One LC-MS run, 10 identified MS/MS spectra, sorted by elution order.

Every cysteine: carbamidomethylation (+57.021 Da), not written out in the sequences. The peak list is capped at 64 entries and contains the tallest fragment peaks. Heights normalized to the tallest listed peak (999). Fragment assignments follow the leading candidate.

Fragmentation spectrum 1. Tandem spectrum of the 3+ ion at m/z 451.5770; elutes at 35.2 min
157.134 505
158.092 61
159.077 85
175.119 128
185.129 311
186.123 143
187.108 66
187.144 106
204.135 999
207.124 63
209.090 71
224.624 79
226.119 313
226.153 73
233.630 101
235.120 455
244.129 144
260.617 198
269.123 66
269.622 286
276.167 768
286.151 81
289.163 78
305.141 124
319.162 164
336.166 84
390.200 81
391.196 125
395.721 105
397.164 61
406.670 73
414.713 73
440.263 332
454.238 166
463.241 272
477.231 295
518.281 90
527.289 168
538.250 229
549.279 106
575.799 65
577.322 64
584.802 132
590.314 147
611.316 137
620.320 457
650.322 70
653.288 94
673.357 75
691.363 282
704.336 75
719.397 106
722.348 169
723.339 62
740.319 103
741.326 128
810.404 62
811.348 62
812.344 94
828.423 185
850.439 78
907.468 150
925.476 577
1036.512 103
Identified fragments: 204.135: y(2) +GK; 319.162: y(3) +D; 390.200: y(4) +A; 477.231: y(5) +S; 590.314: y(6) +L; 691.363: y(7) +T; 828.423: y(8) +H; 414.713: y(8)²⁺; 925.476: y(9) +P; 463.241: y(9)²⁺; 527.289: y(10)²⁺ +K; 584.802: y(11)²⁺ +D; 620.320: y(12)²⁺ +A; 185.129: b(2) +IA; 186.123: y(2)-H2O; 187.108: y(2)-NH3; 673.357: y(7)-H2O; 810.404: y(8)-H2O; 907.468: y(9)-H2O; 454.238: y(9)-H2O²⁺; 518.281: y(10)-H2O²⁺; 575.799: y(11)-H2O²⁺; 611.316: y(12)-H2O²⁺; 157.134: a(2); 159.077: int(SA); 207.124: int(PH-CO); 235.120: int(PH); 244.129: int(DK); 336.166: int(PHT)
Ranked matches:
  IADKPHTLSADGK [secure]
Source protein: NADH:ubiquinone oxidoreductase 41 kD complex I subunit (nuoE, Q5LPR9)

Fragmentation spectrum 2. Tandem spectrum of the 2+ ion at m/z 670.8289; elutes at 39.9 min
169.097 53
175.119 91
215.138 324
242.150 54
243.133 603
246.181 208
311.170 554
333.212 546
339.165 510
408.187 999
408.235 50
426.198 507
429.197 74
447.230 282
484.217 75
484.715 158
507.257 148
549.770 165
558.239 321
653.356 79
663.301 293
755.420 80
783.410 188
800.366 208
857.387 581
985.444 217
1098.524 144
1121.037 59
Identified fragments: 175.119: y(1) +R; 447.230: y(4) +SQG; 663.301: y(6) +TD; 800.366: y(7) +H; 857.387: y(8) +G; 429.197: y(8)²⁺; 985.444: y(9) +Q; 1098.524: y(10) +I; 549.770: y(10)²⁺; 243.133: b(2) +LE; 484.217: y(9)-H2O²⁺; 484.715: y(9)-NH3²⁺; 215.138: a(2); 242.150: int(IQ)
Ranked matches:
  LEIQGHTDSQGR [secure]
Source protein: OmpA domain protein (SPO3631, Q5LMD3)

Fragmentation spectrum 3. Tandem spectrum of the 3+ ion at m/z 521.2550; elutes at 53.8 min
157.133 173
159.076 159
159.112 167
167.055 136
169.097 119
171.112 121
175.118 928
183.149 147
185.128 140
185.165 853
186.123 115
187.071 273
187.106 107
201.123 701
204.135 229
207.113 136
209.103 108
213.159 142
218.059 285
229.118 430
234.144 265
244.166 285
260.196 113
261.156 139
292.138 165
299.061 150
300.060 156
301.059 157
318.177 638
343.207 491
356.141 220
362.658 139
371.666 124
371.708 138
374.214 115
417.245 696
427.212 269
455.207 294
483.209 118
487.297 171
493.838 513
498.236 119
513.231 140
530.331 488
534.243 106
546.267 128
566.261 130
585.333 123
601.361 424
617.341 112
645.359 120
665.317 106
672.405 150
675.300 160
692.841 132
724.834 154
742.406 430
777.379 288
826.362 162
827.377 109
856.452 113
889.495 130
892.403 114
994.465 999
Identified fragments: 260.196: y(2) +IK; 994.465: y(8); 566.261: y(9)²⁺ +H; 675.300: y(11)²⁺ +M[Oxidation]A; 724.834: y(12)²⁺ +V; 213.159: b(2) +IV; 185.165: a(2)
Ranked matches:
  IVM[Oxidation]AHPAYDQCIK [secure]
Source protein: Glycine--tRNA ligase alpha subunit (glyQ, Q5LTQ8)

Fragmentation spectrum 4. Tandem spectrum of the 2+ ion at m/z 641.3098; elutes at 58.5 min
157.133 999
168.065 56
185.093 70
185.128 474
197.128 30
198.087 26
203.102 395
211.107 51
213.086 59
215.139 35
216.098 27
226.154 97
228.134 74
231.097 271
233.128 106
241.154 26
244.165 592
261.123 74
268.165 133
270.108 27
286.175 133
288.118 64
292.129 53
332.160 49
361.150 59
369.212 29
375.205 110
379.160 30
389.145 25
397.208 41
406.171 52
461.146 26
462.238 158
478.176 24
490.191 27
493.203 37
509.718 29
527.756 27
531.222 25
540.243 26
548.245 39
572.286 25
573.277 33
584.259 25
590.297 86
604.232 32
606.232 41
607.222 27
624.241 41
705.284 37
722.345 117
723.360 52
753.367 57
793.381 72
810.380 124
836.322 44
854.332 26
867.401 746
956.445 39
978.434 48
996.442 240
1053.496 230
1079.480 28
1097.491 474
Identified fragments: 244.165: y(2) +PK; 375.205: y(3) +M; 462.238: y(4) +S; 590.297: y(5) +Q; 810.380: y(7) +GY; 867.401: y(8) +G; 996.442: y(9) +E; 1097.491: y(10) +T; 185.128: b(2) +AI; 286.175: b(3) +T; 226.154: y(2)-H2O; 572.286: y(5)-H2O; 978.434: y(9)-H2O; 1079.480: y(10)-H2O; 540.243: y(10)-H2O²⁺; 268.165: b(3)-H2O; 397.208: b(4)-H2O; 157.133: a(2); 197.128: int(IT-H2O); 198.087: int(QS-H2O); 203.102: int(TE-CO); 213.086: int(TE-H2O); 215.139: int(IT); 216.098: int(QS); 231.097: int(TE); 270.108: int(TEG-H2O); 288.118: int(TEG); 292.129: int(YQ); 361.150: int(YQS-H2O); 379.160: int(YQS); 406.171: int(GGYQ)
Ranked matches:
  AITEGGYQSMPK [secure]
Source protein: Electron transfer flavoprotein-ubiquinone oxidoreductase (SPO0316, Q5LXA0)

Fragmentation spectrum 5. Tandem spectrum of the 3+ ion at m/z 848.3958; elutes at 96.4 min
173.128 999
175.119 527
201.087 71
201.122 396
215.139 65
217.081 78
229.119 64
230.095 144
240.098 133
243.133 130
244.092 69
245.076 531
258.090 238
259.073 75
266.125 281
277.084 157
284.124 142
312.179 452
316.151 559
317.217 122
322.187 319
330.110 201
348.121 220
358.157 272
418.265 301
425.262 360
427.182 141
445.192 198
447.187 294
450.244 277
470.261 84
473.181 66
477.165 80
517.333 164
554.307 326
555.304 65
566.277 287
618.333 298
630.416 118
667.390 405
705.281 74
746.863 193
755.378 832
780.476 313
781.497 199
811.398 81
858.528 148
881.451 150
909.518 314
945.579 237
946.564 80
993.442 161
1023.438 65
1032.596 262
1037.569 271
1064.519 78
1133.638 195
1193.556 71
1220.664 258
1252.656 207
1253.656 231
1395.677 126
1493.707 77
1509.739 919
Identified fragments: 175.119: y(1) +R; 312.179: y(2) +H; 425.262: y(3) +I; 554.307: y(4) +E; 667.390: y(5) +L; 780.476: y(6) +L; 909.518: y(7) +E; 1037.569: y(8) +Q; 1252.656: y(10) +SQ; 1509.739: y(12) +PC; 755.378: y(12)²⁺; 993.442: y(16)²⁺; 201.122: b(2) +SL; 316.151: b(3) +D; 445.192: b(4) +E; 618.333: y(10)-NH3²⁺; 1395.677: y(11)-NH3; 746.863: y(12)-NH3²⁺; 811.398: y(13)-NH3²⁺; 427.182: b(4)-H2O; 173.128: a(2); 201.087: int(AE); 215.139: int(EL-CO); 217.081: int(DE-CO); 229.119: int(LD); 230.095: int(PC-CO); 243.133: int(EL); 245.076: int(DE); 258.090: int(PC); 259.073: int(EM[Oxidation]-H2O); 277.084: int(EM[Oxidation]); 330.110: int(EM[Oxidation]A-H2O); 348.121: int(EM[Oxidation]A); 473.181: int(PCSQ); 477.165: int(EM[Oxidation]AE); 1253.656: y(10)+i
Ranked matches:
  SLDELEM[Oxidation]AEPCSQQELLEIHR [secure]
Source protein: Probable branched-chain-amino-acid aminotransferase (SPO3604, Q5LMF9)
Likely co-fragmented peptide: AIHQPAPSFDEQSTSSDILVTGIK (3+, m/z 847.77): 317.217: y(3); 322.187: b(3); 418.265: y(4); 450.244: b(4); 517.333: y(5); 630.416: y(6); 858.528: y(8); 1032.596: y(10); 1064.519: b(10); 1133.638: y(11); 1193.556: b(11)

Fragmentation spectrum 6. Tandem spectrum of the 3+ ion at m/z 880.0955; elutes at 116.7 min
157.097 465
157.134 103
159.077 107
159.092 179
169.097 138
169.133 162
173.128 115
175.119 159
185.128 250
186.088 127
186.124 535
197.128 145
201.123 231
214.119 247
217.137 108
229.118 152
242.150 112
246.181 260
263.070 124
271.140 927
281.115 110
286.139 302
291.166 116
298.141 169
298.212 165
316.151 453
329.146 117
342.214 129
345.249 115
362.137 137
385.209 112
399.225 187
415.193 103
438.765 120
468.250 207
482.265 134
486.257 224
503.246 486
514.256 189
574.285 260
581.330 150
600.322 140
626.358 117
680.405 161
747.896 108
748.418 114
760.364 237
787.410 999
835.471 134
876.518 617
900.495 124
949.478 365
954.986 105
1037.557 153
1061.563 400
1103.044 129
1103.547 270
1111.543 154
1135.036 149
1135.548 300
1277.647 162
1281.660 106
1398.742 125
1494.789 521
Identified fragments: 246.181: y(2) +VK; 345.249: y(3) +V; 173.128: y(3)²⁺; 680.405: y(6) +STF; 876.518: y(8) +PV; 438.765: y(8)²⁺; 1494.789: y(14); 747.896: y(14)²⁺; 1135.036: y(20)²⁺; 157.097: b(2) +GV; 271.140: b(3) +N; 1103.044: y(20)-CH4SO²⁺; 329.146: int(NVD); 362.137: int(VDM[Oxidation]); 385.209: int(PVST); 1103.547: y(20)-CH4SO²⁺+i; 1135.548: y(20)²⁺+i
Ranked matches:
  GVNVDM[Oxidation]VFEHPGESTFPVSTFVVK [probable]
Source protein: Crotonyl-CoA reductase (ccrA, Q5LXF6)

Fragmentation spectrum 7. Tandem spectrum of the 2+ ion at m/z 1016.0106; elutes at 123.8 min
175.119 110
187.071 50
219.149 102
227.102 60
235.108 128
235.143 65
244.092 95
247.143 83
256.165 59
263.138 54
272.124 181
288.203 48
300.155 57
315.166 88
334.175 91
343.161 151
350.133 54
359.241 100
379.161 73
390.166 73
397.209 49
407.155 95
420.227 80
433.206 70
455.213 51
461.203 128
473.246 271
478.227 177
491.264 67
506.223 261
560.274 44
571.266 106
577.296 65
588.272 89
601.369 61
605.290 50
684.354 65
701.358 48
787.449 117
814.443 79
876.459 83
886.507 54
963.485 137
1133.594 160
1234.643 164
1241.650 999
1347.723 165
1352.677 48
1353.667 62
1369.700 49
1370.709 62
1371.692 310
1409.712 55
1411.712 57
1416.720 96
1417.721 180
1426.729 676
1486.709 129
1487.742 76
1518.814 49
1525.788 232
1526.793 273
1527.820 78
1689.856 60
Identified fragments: 175.119: y(1) +R; 288.203: y(2) +I; 359.241: y(3) +A; 601.369: y(5) +LE; 787.449: y(6) +W; 886.507: y(7) +V; 1241.650: y(10) +PEE; 1369.700: y(11) +Q; 1426.729: y(12) +G; 1525.788: y(13) +V; 272.124: b(3) +VGD; 343.161: b(4) +A; 506.223: b(5) +Y; 605.290: b(6) +V; 1352.677: y(11)-NH3; 1409.712: y(12)-NH3; 315.166: a(4); 478.227: a(5); 577.296: a(6); 187.071: int(DA); 227.102: int(PE); 235.108: int(AY); 235.143: int(YV-CO); 244.092: int(GDA); 263.138: int(YV); 334.175: int(AYV); 350.133: int(DAY); 407.155: int(GDAY); 455.213: int(PEEV); 1370.709: y(11)+i; 1526.793: y(13)+i
Ranked matches:
  VGDAYVGQPEEVWLEAIR [secure]
Source protein: Arginine--tRNA ligase (argS, Q5LQI6)
Likely co-fragmented peptide: LAAEEGILTGISGGASLAAAMK (2+, m/z 1016.04): 256.165: b(3); 420.227: y(4); 491.264: y(5); 684.354: b(7); 876.459: y(10); 963.485: y(11); 1133.594: y(13); 1234.643: y(14); 1347.723: y(15)

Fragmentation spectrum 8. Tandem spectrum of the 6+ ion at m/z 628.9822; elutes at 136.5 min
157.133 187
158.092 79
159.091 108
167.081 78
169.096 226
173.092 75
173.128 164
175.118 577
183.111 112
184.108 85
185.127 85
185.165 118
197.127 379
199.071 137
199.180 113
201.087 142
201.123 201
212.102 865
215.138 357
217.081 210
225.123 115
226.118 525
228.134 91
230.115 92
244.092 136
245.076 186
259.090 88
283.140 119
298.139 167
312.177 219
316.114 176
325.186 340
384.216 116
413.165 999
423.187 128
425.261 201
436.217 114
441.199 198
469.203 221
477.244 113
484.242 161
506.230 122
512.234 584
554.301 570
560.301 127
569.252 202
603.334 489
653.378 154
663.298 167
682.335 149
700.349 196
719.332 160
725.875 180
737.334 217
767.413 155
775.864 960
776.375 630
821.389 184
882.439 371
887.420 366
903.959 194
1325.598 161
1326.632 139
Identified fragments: 175.118: y(1) +R; 312.177: y(2) +H; 425.261: y(3) +L; 554.301: y(4) +E; 653.378: y(5) +V; 767.413: y(6) +N; 384.216: y(6)²⁺; 882.439: y(7) +D; 477.244: y(8)²⁺ +A; 1325.598: y(12); 663.298: y(12)²⁺; 775.864: y(14)²⁺ +PQ; 700.349: b(6); 158.092: y(1)-NH3; 225.123: b(2)-H2O; 441.199: b(4)-H2O; 569.252: b(5)-H2O; 682.335: b(6)-H2O; 215.138: a(2); 244.092: int(GAD); 283.140: int(PQG); 298.139: int(PAE); 316.114: int(AED); 325.186: int(LPN); 413.165: int(PAED); 469.203: int(PQGAD); 512.234: int(PAEDV)
Ranked matches:
  ELDTQLSELLAGLPNLPAEDVPQGADEADNVELHR [probable]
Source protein: Serine--tRNA ligase (serS, Q5LR07)

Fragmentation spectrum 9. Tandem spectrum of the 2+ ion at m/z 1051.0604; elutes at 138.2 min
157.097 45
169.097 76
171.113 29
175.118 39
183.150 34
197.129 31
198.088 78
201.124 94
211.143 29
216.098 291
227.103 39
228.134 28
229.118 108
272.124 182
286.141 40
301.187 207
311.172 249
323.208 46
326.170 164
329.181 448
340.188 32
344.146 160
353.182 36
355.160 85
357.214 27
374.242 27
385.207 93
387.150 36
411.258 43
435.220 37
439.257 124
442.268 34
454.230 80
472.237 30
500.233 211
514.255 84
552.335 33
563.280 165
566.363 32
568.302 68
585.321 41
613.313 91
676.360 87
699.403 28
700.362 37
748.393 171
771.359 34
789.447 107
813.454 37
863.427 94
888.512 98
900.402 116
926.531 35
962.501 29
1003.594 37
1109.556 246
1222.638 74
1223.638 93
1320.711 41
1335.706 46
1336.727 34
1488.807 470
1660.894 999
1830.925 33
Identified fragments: 435.220: y(5); 563.280: y(7) +GA; 676.360: y(8) +L; 789.447: y(9) +L; 888.512: y(10) +V; 1320.711: y(14); 1488.807: y(16) +PA; 157.097: b(2) +GV; 272.124: b(3) +D; 385.207: b(4) +L; 500.233: b(5) +D; 613.313: b(6) +I; 357.214: a(4); 472.237: a(5); 585.321: a(6); 198.088: int(GAS-H2O); 216.098: int(GAS); 326.170: int(DIP); 329.181: int(LGAS); 344.146: int(DLD); 355.160: int(PAGE); 439.257: int(LDIP)
Ranked matches:
  GVDLDIPAGEFVVLLGASGSGK [secure]
Source protein: ABC transporter, ATP-binding protein (SPO1495, Q5LTB9)

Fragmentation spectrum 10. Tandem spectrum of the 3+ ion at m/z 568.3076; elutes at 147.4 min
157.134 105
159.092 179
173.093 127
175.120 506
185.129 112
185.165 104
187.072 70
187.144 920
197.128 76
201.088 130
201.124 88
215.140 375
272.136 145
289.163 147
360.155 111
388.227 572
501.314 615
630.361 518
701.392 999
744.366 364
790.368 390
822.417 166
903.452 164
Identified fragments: 175.120: y(1) +R; 289.163: y(2) +N; 388.227: y(3) +V; 501.314: y(4) +L; 630.361: y(5) +E; 701.392: y(6) +A; 790.368: b(7); 903.452: b(8) +L; 272.136: y(2)-NH3; 173.093: int(AE-CO); 187.144: int(LT-CO); 197.128: int(LT-H2O); 201.088: int(AE); 215.140: int(LT); 360.155: int(PFD)
Ranked matches:
  TPFDLTDLVAELVNR [probable]
Source protein: histidine kinase (SPO0188, Q5LWY2)

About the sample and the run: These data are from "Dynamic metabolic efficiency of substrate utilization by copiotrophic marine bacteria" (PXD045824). The study's record names Alteromonas macleodii and Ruegeria pomeroyi DSS-3. Experimental condition: strain: DSS-3; material: cells; medium: acetate. Protease: trypsin. Tandem mass spectra were obtained on Orbitrap Fusion.